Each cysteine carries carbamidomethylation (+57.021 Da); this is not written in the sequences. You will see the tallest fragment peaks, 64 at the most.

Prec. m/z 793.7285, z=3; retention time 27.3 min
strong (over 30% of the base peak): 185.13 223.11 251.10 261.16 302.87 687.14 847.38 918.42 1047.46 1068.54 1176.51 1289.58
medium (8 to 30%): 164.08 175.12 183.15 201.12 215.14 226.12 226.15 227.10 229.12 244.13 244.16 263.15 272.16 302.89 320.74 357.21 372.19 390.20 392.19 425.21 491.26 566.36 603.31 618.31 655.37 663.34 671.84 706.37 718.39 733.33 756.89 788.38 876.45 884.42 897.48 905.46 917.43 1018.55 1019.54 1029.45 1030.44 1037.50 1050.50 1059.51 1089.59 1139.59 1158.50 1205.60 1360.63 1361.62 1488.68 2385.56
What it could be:
1) (+26)-HVEVQVFGDHHGNAVYLFER: 85%
2) something unlisted: 15%
Modifications: an acetaldehyde adduct on the N-terminus
Monoisotopic mass: 2378.1556 Da
Mass error: +3.4 ppm
Bond coverage: 11 of 19
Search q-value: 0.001
Protein match: Methylcrotonoyl-CoA carboxylase subunit alpha, mitochondrial (Mccc1, Q99MR8)
Organism: Mus musculus
Measured neutral mass: 2378.164 Da
Stretches of unproven order: Q5-V6, F7-D9, G12-N13, A14-L17, F18-E19
Assignments: b1 at 164.08, y1 at 175.12, y3^2 at 226.12, b2 at 263.15, b3 at 392.19, b4 at 491.26, y10^2 at 603.31, y11^2 at 671.84, b6 at 718.39, b13-NH3^2 at 733.33, y7 at 897.48, b9 at 1037.50, y18-NH3^2 at 1050.50, y9 at 1068.54, y10 at 1205.60

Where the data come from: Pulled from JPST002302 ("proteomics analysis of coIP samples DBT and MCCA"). The biological material was derived from Mus musculus. Protease used: trypsin. Acquisition details: instrument Q Exactive, fragmentation HCD.